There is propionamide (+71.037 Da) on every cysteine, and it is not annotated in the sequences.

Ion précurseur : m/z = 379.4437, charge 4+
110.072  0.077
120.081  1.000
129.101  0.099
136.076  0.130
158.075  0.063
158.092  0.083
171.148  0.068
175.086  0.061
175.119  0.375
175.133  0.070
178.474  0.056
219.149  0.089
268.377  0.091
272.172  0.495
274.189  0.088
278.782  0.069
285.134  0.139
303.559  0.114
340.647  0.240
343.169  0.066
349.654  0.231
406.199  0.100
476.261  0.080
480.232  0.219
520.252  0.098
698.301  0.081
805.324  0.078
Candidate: RGEHW[+31.9898]LLDGFPR
Probability correct: 0.90
Runners-up: none found
Error: +2.0 ppm; Bonds covered: 7 of 11; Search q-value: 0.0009; Protein match: Adenylate kinase 4, mitochondrial (AK4, Q0VCP1); Position in protein: 81-92; Taxon: Bos taurus; Observed mass: 1513.746 Da; Order not shown by the fragments: R1-E3, L7-D8, G9-F10
Peak assignments:
110.072  0.077 = Imm-H
120.081  1.000 = Imm-F
129.101  0.099 = ?
136.076  0.130 = ?
158.075  0.063 = ?
158.092  0.083 = y_1-NH3
171.148  0.068 = ?
175.086  0.061 = ?
175.119  0.375 = y_1
175.133  0.070 = ?
178.474  0.056 = ?
219.149  0.089 = ?
268.377  0.091 = ?
272.172  0.495 = y_2
274.189  0.088 = ?
278.782  0.069 = ?
285.134  0.139 = ?
303.559  0.114 = ?
340.647  0.240 = b_5-H2O(2+)
343.169  0.066 = b_3
349.654  0.231 = b_5(2+)
406.199  0.100 = b_6(2+)
476.261  0.080 = y_4
480.232  0.219 = b_4
520.252  0.098 = b_8(2+)
698.301  0.081 = b_5
805.324  0.078 = ?

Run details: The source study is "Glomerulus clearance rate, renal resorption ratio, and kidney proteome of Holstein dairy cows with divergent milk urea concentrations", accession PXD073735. Species: Bos taurus. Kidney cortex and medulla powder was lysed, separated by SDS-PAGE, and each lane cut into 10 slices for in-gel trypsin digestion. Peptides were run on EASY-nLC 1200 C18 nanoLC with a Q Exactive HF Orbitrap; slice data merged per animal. Conditions of this sample: strain: German Holstein; material: kidney cortex and medulla; medium: total mixed ration, 15% crude protein. Cleaved with trypsin. Tandem mass spectra were obtained on Q Exactive HF.